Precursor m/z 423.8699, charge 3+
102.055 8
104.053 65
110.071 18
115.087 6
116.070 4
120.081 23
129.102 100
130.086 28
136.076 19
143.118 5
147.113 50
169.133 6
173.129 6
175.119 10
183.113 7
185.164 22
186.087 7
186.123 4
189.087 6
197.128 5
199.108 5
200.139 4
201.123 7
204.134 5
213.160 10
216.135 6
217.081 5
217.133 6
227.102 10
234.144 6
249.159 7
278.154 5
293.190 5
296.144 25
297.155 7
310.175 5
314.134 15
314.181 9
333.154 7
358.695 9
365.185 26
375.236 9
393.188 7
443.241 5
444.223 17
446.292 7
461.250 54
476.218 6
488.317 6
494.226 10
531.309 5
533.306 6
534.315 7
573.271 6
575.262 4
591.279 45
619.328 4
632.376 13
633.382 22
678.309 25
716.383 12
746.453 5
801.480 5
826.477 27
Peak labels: y1 +K 147.113, y2 +M 278.154, y3 +S 365.185, y4 +E 494.226, y5 +P 591.279, y5++ 296.144, y6 +S 678.309, b2 +KG 186.123, b3 +Q 314.181, b4 +F 461.250, y1-H2O 129.102, y1-NH3 130.086, y4-H2O 476.218, y5-H2O 573.271, b3-NH3 297.155, b4-H2O 443.241, b4-NH3 444.223, b5-NH3 575.262, GQ internal 186.087, ES-CO internal 189.087, PE-CO internal 199.108, ES internal 217.081, PE internal 227.102, SPE internal 314.134, GQF internal 333.154, Imm-E 102.055, Imm-M 104.053, Imm-F 120.081
Leading candidate: KGQFMSPESMK (99%)
Mods: none; Elemental formula: C54H88N14O17S2; Monoisotopic mass: 1268.5893 Da; Backbone bonds with an ion: 9 of 10; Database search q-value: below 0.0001; Neutral mass: 1268.588 Da; Stretches of unproven order: K1-G2

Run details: Source organism: Maribacter sp. MAR_2009_72. Experimental condition: strain: MAR_2009_72 (DSM 29384); material: cells; medium: HaHa_100V with 0.3 g/L casamino acids; treatment: galactose; dose: 2 g/L; time: harvest at OD600 0.25. The peptides result from digestion with trypsin. Spectra were recorded on Q Exactive HF using HCD fragmentation.